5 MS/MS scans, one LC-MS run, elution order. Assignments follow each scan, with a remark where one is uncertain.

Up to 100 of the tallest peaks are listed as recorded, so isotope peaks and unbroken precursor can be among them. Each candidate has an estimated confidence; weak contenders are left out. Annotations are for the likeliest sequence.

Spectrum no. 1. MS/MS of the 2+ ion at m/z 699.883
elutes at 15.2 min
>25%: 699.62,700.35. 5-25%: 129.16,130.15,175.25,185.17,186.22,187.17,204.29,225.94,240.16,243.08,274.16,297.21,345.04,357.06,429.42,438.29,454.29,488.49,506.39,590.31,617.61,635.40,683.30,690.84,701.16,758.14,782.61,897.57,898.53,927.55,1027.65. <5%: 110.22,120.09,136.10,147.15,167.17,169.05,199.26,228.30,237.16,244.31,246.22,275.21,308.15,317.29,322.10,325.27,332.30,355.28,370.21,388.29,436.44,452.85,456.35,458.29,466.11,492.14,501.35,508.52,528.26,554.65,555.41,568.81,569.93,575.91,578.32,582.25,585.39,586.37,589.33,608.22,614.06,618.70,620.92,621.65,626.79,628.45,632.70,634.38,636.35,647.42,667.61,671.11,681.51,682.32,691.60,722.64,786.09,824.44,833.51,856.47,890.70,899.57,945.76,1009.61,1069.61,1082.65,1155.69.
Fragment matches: nothing assigned
Putative IDs: unknown
Neutral mass: 1397.751 Da

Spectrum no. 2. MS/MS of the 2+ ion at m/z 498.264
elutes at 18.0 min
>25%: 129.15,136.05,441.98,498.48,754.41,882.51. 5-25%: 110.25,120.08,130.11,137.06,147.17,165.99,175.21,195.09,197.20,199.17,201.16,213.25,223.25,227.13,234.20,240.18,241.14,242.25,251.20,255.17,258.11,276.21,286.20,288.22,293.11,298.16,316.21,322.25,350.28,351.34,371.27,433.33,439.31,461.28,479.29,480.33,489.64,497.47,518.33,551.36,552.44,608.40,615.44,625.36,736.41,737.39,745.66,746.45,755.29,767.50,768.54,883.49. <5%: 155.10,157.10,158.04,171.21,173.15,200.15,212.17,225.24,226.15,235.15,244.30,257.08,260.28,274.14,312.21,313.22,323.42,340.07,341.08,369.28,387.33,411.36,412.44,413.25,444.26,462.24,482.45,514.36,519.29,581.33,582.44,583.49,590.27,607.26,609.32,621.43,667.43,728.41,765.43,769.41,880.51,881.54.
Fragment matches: 129.15 [y1-H2O]; 754.41 [y5]; 441.98 [y6++]; 882.51 [y6]; 136.05 [immonium Y]; 147.17 [y1]; 439.31 [y3]; 625.36 [y4]; 736.41 [y5-H2O]; 258.11 [y2-H2O]; 755.29 [y5 iso1]; 276.21 [y2]; 883.49 [y6 iso1]; 242.25 [b2]; 371.27 [b3]; 225.24 [b2-NH3]
Putative IDs:
* IKEWYEK, probability 95%
Modified residues: none
Monoisotopic mass: 994.5124 Da
Matched intensity: 39%
Cleavages seen: 6 of 6
Neutral mass: 994.513 Da

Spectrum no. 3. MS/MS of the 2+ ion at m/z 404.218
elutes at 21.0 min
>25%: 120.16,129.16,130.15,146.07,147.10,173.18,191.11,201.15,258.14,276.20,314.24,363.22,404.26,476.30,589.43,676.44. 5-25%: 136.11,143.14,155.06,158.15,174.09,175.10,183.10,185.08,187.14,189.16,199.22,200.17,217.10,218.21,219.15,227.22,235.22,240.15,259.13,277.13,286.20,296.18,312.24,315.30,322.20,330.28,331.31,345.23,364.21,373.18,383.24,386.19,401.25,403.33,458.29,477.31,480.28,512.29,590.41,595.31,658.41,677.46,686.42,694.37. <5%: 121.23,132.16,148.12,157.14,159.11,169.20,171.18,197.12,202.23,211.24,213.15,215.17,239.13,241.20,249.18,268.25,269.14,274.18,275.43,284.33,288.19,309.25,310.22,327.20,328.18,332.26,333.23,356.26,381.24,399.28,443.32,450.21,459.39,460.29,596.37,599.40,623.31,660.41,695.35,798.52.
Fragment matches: 363.22 [y3]; 676.44 [y6]; 476.30 [y4]; 201.15 [b2-H2O]; 147.10 [y1]; 129.16 [y1-H2O]; 191.11 [a2]; 258.14 [y2-H2O]; 589.43 [y5]; 276.20 [y2]; 314.24 [b3-H2O]; 219.15 [b2]; 677.46 [y6 iso1]; 477.31 [y4 iso1]; 458.29 [y4-H2O]; 364.21 [y3 iso1]; 345.23 [y3-H2O]; 658.41 [y6-H2O]; 590.41 [y5 iso1]; 459.39 [y4-H2O iso1]
Putative IDs:
* MSILSEK, probability 95%
Modified residues: none
Monoisotopic mass: 806.4208 Da
Matched intensity: 52%
Cleavages seen: 6 of 6
Neutral mass: 806.421 Da

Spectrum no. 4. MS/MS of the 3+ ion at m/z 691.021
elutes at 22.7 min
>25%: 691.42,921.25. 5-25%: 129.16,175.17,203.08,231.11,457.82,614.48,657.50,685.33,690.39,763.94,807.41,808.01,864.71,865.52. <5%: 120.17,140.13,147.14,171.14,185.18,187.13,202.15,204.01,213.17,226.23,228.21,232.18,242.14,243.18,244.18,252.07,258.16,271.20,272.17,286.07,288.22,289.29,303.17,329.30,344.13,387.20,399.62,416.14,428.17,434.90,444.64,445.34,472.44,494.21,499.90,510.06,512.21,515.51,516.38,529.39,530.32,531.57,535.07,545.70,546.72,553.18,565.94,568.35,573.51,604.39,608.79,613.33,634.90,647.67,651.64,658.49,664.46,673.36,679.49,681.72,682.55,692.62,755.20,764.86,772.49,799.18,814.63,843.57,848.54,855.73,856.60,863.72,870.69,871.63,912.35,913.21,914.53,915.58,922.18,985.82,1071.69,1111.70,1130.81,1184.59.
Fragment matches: nothing assigned
Putative IDs: none found
Neutral mass: 2070.041 Da

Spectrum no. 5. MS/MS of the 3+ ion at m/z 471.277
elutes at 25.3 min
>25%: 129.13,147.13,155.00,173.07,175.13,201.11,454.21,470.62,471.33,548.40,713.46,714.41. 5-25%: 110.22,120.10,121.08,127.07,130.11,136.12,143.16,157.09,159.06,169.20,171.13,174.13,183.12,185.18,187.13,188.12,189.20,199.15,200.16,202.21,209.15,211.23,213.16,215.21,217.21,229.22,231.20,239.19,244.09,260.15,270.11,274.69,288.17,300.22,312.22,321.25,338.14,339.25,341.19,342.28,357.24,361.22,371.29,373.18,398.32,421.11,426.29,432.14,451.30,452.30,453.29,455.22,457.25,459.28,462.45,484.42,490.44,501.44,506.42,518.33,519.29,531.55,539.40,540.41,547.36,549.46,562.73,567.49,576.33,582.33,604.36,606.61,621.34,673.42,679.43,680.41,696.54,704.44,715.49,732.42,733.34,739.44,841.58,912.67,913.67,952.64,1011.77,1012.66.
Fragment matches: nothing assigned
Putative IDs: unknown
Neutral mass: 1410.809 Da

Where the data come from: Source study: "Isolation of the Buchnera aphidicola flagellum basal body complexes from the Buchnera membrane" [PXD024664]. The sample analysed here came from Buchnera aphidicola str. APS (Acyrthosiphon pisum). Tests a procedure to isolate flagellum basal body complexes from the membrane of the aphid endosymbiont Buchnera aphidicola. Samples were taken at five successive purification steps (lysate, pH 10, first spin, third spin, final pellet) and analysed by proteomics to follow the enrichment of flagellum-related proteins. Sample conditions: strain: APS (symbiont of Acyrthosiphon pisum); material: Buchnera cells isolated from pea aphids; host: Acyrthosiphon pisum line LSR1, 4th instar. Enzyme used for proteolysis: trypsin. Mass spectrometer used: Orbitrap Fusion. Fragments were measured at unit resolution, so match them within 0.5 m/z.